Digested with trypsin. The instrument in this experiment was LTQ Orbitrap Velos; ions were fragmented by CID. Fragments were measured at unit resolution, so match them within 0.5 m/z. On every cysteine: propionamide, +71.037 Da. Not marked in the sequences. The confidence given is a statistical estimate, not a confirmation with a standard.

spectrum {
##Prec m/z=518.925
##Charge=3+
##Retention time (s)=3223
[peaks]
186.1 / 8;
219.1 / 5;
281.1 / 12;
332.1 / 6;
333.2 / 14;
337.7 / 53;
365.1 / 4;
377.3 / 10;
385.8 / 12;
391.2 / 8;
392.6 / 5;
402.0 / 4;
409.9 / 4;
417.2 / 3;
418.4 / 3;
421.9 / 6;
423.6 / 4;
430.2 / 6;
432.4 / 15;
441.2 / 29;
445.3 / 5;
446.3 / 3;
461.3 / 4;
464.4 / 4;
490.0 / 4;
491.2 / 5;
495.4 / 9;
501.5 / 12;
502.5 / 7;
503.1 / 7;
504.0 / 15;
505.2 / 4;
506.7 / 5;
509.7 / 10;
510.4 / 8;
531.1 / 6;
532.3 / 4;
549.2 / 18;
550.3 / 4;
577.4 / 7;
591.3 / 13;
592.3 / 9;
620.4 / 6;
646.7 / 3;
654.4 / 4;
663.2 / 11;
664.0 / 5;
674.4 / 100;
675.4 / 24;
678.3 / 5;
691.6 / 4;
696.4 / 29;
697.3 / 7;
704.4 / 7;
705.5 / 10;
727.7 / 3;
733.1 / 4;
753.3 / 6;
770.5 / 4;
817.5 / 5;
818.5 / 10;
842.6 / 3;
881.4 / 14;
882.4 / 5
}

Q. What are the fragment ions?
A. y3 +SMK at 365.1; y4 +V at 464.4; y5 +I at 577.4; y6 +P at 674.4; y6++ at 337.7; y9++ +FGQ at 504.0; y13++ at 704.4; b3 +FDQ at 391.2; b5 +SA at 549.2; b6 +F at 696.4; b7 +G at 753.3; b7++ at 377.3; b8 +Q at 881.4; b8++ at 441.2; b6-H2O at 678.3; b8-H2O++ at 432.4; b5 isotope at 550.3; y6 isotope at 675.4; b6 isotope at 697.3; b8 isotope at 882.4

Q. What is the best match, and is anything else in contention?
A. FDQSAFGQPIVSMK (prob. 99%)

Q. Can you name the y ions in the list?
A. y3, y4, y5, y6, y9 and y13.

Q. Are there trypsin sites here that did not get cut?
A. No.